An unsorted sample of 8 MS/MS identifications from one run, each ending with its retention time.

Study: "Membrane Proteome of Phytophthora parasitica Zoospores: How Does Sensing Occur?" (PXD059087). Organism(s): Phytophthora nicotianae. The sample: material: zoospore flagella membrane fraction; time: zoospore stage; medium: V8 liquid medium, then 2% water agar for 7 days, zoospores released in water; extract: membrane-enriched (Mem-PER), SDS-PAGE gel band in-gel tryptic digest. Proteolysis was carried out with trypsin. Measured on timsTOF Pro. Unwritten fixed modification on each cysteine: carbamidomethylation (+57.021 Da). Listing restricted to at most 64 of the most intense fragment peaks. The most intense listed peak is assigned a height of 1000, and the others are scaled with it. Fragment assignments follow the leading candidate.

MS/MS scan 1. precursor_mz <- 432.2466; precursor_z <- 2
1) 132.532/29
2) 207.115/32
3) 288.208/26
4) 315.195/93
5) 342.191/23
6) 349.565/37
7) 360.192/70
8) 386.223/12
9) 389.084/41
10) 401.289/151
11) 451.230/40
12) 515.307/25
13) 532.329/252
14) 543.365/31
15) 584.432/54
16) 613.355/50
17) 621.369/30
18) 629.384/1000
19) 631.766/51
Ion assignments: 288.208 = y2; 401.289 = y3; 532.329 = y4; 629.384 = y5; 315.195 = y5 2+; 515.307 = y4-NH3; 207.115 = a2
Ranked matches: {"SFPMLIR": 0.99}
tR = 30.1 min

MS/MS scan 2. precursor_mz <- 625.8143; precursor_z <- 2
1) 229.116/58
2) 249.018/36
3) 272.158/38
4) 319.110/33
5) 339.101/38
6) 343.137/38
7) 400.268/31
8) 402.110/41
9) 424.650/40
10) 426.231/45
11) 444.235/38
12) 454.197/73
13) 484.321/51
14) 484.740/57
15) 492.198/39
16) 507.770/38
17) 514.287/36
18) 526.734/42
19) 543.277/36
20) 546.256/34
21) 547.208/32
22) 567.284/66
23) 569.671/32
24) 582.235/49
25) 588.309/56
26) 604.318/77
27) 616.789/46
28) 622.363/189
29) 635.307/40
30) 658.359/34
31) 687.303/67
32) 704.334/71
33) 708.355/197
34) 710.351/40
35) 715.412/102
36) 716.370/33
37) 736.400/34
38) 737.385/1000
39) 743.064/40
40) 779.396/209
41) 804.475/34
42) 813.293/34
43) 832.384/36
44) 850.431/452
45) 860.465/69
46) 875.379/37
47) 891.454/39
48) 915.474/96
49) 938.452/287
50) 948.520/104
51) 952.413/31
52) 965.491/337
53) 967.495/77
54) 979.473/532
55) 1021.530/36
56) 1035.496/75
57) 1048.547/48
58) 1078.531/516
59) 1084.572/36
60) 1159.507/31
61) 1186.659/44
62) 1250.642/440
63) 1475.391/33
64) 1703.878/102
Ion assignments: 708.355 = y5; 779.396 = y6; 850.431 = y7; 979.473 = y8; 1078.531 = y9; 272.158 = b3; 543.277 = b6; 915.474 = y8-CH4SO; 492.198 = internal ACM(ox)L
Ranked matches: {"TAVEAACM(ox)LLR": 0.99}
tR = 25.8 min

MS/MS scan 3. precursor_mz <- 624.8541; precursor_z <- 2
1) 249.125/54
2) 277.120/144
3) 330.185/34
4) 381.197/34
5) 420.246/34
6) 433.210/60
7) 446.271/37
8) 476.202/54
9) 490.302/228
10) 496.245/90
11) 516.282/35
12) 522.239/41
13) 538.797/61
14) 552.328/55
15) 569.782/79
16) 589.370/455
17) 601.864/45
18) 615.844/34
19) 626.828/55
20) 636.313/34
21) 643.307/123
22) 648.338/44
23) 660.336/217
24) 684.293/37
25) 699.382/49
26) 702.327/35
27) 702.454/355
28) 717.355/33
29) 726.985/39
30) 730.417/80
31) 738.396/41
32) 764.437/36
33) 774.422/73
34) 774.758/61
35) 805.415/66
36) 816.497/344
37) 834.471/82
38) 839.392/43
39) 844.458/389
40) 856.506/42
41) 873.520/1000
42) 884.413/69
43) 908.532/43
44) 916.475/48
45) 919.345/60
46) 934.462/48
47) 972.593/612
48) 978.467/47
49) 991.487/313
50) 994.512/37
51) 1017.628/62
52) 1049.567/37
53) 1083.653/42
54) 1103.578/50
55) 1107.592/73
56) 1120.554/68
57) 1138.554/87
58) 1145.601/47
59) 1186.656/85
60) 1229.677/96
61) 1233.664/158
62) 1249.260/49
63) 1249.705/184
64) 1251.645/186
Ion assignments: 490.302 = y4; 589.370 = y5; 702.454 = y6; 816.497 = y7; 873.520 = y8; 972.593 = y9; 277.120 = b2; 433.210 = b4; 660.336 = b6; 643.307 = b6-NH3; 249.125 = a2; 615.844 = precursor-H2O 2+
Ranked matches: {"FEVGNLVTITR": 0.99}
tR = 32.0 min

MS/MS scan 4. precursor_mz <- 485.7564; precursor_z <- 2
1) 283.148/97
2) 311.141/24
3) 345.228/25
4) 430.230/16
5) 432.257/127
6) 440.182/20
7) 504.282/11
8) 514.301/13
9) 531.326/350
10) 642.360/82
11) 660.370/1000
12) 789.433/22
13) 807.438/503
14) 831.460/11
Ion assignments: 345.228 = y3; 432.257 = y4; 531.326 = y5; 660.370 = y6; 807.438 = y7; 311.141 = b2; 440.182 = b3; 514.301 = y5-NH3; 642.360 = y6-H2O; 789.433 = y7-H2O; 283.148 = a2
Ranked matches: {"YFEVSGIR": 0.99}
tR = 22.7 min

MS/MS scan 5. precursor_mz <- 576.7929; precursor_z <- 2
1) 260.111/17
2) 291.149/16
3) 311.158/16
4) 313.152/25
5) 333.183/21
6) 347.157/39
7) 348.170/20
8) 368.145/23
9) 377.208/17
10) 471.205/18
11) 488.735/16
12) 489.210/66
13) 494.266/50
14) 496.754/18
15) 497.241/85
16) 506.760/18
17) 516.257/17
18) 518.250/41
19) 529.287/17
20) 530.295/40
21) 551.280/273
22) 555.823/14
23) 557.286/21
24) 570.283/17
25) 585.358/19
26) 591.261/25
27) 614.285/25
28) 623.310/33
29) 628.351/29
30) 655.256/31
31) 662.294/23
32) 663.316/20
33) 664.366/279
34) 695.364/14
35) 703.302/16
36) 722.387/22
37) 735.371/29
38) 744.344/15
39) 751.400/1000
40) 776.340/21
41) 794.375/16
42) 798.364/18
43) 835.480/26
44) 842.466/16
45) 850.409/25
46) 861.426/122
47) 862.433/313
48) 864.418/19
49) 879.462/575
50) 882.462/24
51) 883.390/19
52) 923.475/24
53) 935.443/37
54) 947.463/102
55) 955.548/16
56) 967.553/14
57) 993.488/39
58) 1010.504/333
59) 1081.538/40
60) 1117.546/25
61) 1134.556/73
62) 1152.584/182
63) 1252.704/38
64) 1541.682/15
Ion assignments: 494.266 = y4; 551.280 = y5; 664.366 = y6; 751.400 = y7; 879.462 = y8; 1010.504 = y9; 1081.538 = y10; 489.210 = b5; 935.443 = b9; 862.433 = y8-NH3; 993.488 = y9-NH3; 496.754 = y9-H2O 2+; 497.241 = y9-NH3 2+; 471.205 = b5-H2O
Ranked matches: {"AAMQSLGFEAK": 0.99}
tR = 20.9 min

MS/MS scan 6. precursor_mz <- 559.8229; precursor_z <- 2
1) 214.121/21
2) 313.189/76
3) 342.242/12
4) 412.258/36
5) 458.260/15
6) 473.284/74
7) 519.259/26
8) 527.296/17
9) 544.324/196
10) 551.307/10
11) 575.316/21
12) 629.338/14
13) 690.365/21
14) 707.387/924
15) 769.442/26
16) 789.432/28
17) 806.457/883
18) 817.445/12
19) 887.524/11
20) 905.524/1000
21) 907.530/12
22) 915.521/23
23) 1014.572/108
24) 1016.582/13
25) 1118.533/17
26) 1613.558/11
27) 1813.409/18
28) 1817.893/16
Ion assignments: 473.284 = y4; 544.324 = y5; 707.387 = y6; 806.457 = y7; 905.524 = y8; 214.121 = b2; 313.189 = b3; 412.258 = b4; 527.296 = y5-NH3; 690.365 = y6-NH3; 789.432 = y7-NH3; 629.338 = b6-NH3; 551.307 = precursor-NH3 2+
Ranked matches: {"NVVVYAANIR": 0.99}
tR = 21.4 min

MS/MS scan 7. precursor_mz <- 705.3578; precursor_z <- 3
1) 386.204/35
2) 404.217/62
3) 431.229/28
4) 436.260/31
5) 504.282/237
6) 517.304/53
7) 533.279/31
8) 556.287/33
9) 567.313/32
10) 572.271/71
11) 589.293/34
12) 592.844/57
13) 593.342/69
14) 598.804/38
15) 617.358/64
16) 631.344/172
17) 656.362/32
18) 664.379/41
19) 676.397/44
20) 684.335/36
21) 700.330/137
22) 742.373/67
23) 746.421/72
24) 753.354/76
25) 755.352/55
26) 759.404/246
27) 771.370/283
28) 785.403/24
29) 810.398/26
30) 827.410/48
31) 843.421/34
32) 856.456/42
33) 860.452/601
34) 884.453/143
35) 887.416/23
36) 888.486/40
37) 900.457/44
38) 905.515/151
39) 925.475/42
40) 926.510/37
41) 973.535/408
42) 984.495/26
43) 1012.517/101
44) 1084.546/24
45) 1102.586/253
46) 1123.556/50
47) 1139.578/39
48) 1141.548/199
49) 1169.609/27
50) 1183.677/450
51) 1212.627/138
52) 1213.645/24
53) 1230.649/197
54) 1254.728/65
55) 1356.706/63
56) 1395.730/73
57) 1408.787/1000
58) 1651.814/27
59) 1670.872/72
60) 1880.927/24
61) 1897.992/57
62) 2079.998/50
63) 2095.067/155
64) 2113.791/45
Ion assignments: 404.217 = y3; 517.304 = y4; 631.344 = y5; 759.404 = y6; 860.452 = y7; 973.535 = y8; 1102.586 = y9; 1230.649 = y10; 1670.872 = y14; 1897.992 = y16; 572.271 = b5; 700.330 = b6; 771.370 = b7; 884.453 = b8; 1012.517 = b9; 1141.548 = b10; 386.204 = y3-H2O; 742.373 = y6-NH3; 843.421 = y7-NH3; 1212.627 = y10-H2O; 753.354 = b7-H2O; 1123.556 = b10-H2O; 856.456 = a8
Ranked matches: {"SEVQQQALQELTQNLQEK": 0.90}
Apparently also in the isolation window: GPAPLNLEIPPYK (2+, m/z 704.89): 436.260 = b5; 504.282 = y4; 905.515 = b9; 1183.677 = y10
tR = 32.1 min

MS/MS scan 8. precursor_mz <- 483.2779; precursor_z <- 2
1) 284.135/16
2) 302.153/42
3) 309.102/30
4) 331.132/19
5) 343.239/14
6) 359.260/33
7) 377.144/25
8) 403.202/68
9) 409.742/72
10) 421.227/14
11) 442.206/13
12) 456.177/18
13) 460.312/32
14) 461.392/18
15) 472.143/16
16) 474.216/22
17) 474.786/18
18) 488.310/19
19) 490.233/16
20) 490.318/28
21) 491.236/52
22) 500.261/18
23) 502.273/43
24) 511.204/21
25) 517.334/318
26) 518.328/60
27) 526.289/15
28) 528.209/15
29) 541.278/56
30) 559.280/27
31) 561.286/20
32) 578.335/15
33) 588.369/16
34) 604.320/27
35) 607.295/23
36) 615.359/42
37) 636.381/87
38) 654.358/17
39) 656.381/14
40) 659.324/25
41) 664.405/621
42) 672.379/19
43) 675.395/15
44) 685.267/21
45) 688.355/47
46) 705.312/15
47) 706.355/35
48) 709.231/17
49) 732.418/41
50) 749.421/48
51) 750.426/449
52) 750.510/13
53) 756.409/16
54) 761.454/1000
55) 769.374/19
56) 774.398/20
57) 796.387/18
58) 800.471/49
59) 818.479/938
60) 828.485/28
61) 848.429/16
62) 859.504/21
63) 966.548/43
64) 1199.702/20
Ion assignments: 359.260 = y3; 460.312 = y4; 517.334 = y5; 664.405 = y6; 761.454 = y7; 818.479 = y8; 409.742 = y8 2+; 302.153 = b3; 607.295 = b6; 706.355 = b7; 800.471 = y8-H2O; 284.135 = b3-H2O; 688.355 = b7-H2O
Ranked matches: {"FGPFGTVLK": 0.99}
tR = 31.3 min